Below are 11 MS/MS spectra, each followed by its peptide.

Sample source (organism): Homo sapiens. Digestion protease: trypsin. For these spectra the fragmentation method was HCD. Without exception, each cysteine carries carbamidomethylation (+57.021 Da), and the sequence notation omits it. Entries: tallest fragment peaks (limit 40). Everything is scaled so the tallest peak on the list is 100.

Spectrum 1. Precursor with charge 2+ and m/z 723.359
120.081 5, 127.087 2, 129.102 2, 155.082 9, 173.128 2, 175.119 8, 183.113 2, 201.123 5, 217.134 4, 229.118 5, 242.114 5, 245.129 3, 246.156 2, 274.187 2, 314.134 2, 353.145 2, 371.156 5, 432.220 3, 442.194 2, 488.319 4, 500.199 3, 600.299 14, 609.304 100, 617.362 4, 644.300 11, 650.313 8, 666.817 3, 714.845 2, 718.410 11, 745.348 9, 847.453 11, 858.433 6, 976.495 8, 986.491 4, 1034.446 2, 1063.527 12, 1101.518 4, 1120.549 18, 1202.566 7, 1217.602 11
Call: LDPGSEETQ[+0.9840]TLVR 0.99
Fragment matches: 175.119 y1, 274.187 y2, 488.319 y4, 617.362 y5, 718.410 y6, 847.453 y7, 976.495 y8, 1063.527 y9, 1120.549 y10, 1217.602 y11, 609.304 y11++, 666.817 y12++, 229.118 b2, 600.299 y11-H2O++, 201.123 a2, 714.845 precursor-NH3++, 127.087 internal PG-CO, 155.082 internal PG, 242.114 internal PGS, 371.156 internal PGSE, 500.199 internal PGSEE

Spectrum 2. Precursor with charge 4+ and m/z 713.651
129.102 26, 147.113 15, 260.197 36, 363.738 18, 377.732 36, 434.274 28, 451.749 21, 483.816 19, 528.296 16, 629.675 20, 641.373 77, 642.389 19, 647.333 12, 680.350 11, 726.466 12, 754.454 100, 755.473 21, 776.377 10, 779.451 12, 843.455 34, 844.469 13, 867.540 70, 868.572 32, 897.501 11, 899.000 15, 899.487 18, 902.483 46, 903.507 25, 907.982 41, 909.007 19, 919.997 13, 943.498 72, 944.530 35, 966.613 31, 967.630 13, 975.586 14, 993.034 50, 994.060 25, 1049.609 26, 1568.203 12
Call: GSRLNIIIVAEGAIDKNGKPITSEDIK 0.90
Fragment matches: 147.113 y1, 260.197 y2, 902.483 y8, 451.749 y8++, 843.455 y16++, 907.982 y17++, 943.498 y18++, 993.034 y19++, 528.296 b5, 641.373 b6, 754.454 b7, 377.732 b7++, 867.540 b8, 434.274 b8++, 966.613 b9, 483.816 b9++, 129.102 y1-H2O, 726.466 a7

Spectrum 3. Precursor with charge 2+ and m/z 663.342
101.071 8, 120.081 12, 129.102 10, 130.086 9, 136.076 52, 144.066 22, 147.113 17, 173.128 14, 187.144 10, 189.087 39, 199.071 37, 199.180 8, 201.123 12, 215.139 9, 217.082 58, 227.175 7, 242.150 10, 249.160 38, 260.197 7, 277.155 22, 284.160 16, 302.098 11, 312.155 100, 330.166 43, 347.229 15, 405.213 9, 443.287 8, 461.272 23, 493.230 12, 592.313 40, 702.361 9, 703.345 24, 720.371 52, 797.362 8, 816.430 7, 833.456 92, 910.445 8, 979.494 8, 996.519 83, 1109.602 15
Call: N[+0.9840]TLYLQMNSLK 0.99
Fragment matches: 147.113 y1, 260.197 y2, 347.229 y3, 461.272 y4, 592.313 y5, 720.371 y6, 833.456 y7, 996.519 y8, 1109.602 y9, 217.082 b2, 330.166 b3, 493.230 b4, 129.102 y1-H2O, 130.086 y1-NH3, 702.361 y6-H2O, 703.345 y6-NH3, 816.430 y7-NH3, 979.494 y8-NH3, 199.071 b2-H2O, 312.155 b3-H2O, 189.087 a2, 173.128 internal SL-CO, 187.144 internal TL-CO, 201.123 internal SL, 215.139 internal TL, 242.150 internal LQ, 249.160 internal LY-CO, 277.155 internal LY, 405.213 internal YLQ, 101.071 immonium Q, 136.076 immonium Y

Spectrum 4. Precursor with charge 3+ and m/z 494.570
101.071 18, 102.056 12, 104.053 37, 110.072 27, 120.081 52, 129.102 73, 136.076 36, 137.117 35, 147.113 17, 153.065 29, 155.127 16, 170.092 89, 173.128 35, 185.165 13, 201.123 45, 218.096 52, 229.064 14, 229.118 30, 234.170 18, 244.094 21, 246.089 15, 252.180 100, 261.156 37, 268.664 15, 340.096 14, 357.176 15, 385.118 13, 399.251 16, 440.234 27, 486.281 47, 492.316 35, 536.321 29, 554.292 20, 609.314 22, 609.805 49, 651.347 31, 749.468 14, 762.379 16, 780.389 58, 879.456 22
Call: NMQ[+0.9840]DLVEDFKNK 0.95
Fragment matches: 147.113 y1, 261.156 y2, 536.321 y4, 268.664 y4++, 651.347 y5, 780.389 y6, 879.456 y7, 440.234 y7++, 554.292 y9++, 246.089 b2, 129.102 y1-H2O, 762.379 y6-H2O, 609.805 y10-H2O++, 229.064 b2-NH3, 218.096 a2, 102.056 immonium E, 104.053 immonium M, 120.081 immonium F

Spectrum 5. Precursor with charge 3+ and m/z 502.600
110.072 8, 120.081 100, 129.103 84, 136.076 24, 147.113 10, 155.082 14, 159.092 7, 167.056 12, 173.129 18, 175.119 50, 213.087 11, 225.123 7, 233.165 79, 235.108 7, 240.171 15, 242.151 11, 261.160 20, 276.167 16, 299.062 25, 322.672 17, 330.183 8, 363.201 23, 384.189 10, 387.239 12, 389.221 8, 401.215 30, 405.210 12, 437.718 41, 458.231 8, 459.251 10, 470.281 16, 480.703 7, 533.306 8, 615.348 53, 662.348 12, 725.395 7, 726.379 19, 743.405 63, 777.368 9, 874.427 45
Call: [+43.0058]-KIFSIPDEKETR 0.90
Fragment matches: 175.119 y1, 276.167 y2, 405.210 y3, 533.306 y4, 662.348 y5, 777.368 y6, 874.427 y7, 437.718 y7++, 322.672 y5-H2O++, 615.348 b5-NH3, 120.081 immonium F

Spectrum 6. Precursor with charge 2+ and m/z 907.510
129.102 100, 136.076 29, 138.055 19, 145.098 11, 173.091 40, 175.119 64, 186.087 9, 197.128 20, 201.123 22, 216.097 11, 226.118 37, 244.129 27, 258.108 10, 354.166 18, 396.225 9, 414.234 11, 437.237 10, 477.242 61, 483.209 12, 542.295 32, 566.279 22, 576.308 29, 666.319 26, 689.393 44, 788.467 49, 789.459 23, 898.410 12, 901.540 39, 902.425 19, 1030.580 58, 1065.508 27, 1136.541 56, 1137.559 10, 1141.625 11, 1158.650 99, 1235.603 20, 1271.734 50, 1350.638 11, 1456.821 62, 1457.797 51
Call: LDKGQIQEIVLVGGSTR as its M+1 isotope 0.90
Fragment matches: 175.119 y1, 477.242 y5, 576.308 y6, 689.393 y7, 788.467 y8, 901.540 y9, 1030.580 y10, 1158.650 y11, 1271.734 y12, 1456.821 y14, 414.234 b4, 542.295 b5, 1141.625 y11-NH3, 396.225 b4-H2O, 201.123 a2, 186.087 internal GQ, 244.129 internal DK, 258.108 internal QE

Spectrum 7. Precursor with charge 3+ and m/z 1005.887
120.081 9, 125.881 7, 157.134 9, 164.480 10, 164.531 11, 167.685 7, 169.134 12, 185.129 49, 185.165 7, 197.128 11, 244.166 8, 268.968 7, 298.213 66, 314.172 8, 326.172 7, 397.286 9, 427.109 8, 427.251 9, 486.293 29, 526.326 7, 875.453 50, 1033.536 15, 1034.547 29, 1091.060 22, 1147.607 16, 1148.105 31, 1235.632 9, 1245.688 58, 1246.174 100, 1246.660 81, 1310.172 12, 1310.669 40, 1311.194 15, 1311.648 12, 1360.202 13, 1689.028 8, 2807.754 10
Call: ALLVEPVIN[+0.9840]SYLLAERDLYLENPEIK 0.85
Fragment matches: 486.293 y4, 1033.536 y17++, 1091.060 y18++, 1147.607 y19++, 1310.172 y22++, 185.129 b2, 298.213 b3, 397.286 b4, 526.326 b5, 157.134 a2, 314.172 internal LAE, 326.172 internal VEP, 1148.105 y19++ M+1

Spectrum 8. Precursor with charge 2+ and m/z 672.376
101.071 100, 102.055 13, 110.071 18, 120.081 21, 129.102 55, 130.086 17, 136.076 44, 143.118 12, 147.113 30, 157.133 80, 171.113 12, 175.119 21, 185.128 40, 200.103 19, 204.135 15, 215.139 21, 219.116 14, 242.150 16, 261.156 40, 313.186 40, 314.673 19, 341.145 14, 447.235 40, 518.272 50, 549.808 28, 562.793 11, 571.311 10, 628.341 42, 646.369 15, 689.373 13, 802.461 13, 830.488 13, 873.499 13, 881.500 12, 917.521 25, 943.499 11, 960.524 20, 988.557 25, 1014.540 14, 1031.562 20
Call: ALQASALK[+43.0058]AWGGK 0.99
Fragment matches: 147.113 y1, 204.135 y2, 261.156 y3, 447.235 y4, 518.272 y5, 689.373 y6, 802.461 y7, 873.499 y8, 960.524 y9, 1031.562 y10, 185.128 b2, 313.186 b3, 129.102 y1-H2O, 130.086 y1-NH3, 943.499 y9-NH3, 1014.540 y10-NH3, 571.311 y11-H2O++, 628.341 y12-NH3++, 157.133 a2, 200.103 internal QA, 242.150 internal LQ, 101.071 immonium Q

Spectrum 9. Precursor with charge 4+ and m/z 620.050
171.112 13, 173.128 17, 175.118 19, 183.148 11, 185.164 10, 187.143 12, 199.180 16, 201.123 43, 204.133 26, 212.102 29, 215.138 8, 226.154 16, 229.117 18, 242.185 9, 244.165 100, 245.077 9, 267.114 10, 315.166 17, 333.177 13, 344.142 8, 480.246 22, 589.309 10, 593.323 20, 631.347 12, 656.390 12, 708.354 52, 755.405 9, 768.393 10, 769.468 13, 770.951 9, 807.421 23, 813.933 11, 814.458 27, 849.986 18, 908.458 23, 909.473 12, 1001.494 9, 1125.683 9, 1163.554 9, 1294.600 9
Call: AAEDYGVIKTDMFQTVDLFEGK 0.90
Fragment matches: 204.133 y2, 333.177 y3, 480.246 y4, 593.323 y5, 708.354 y6, 807.421 y7, 908.458 y8, 1163.554 b11, 1294.600 b12, 315.166 y3-H2O

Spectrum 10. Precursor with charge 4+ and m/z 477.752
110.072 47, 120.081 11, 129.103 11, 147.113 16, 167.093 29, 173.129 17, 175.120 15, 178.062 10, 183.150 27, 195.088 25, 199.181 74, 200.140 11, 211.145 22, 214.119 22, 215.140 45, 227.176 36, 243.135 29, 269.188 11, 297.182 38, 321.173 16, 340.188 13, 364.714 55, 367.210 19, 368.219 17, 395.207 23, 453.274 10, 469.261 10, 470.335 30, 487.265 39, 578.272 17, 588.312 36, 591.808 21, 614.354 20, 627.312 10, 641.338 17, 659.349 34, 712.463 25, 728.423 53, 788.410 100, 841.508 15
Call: VNIN[+0.9840]GGAVSLGHPIGMSGAR 0.90
Fragment matches: 175.120 y1, 578.272 y6, 788.410 y8, 591.808 y12++, 641.338 y13++, 214.119 b2, 627.312 b7, 395.207 internal SLGH, 110.072 immonium H

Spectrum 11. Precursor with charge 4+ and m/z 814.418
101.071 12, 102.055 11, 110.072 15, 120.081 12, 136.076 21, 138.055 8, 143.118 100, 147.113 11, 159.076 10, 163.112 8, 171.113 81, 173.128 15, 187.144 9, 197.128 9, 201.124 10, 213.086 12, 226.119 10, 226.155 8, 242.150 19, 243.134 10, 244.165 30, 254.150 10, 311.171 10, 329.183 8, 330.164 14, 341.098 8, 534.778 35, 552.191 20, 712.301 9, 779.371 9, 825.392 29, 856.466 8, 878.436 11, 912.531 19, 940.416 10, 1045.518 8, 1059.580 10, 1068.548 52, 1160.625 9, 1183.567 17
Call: GLASLEQLYLHFNQIETLDPDSFQHLPK as its M+1 isotope 0.85
Fragment matches: 147.113 y1, 244.165 y2, 856.466 y7, 1068.548 y9, 534.778 y9++, 1183.567 y10, 171.113 b2, 242.150 b3, 329.183 b4, 226.155 y2-H2O, 311.171 b4-H2O, 143.118 a2, 159.076 internal AS, 173.128 internal SL-CO, 201.124 internal SL, 213.086 internal DP, 243.134 internal LE, 330.164 internal SLE, 712.301 internal PDSFQH, 101.071 immonium Q, 102.055 immonium E, 110.072 immonium H, 120.081 immonium F, 136.076 immonium Y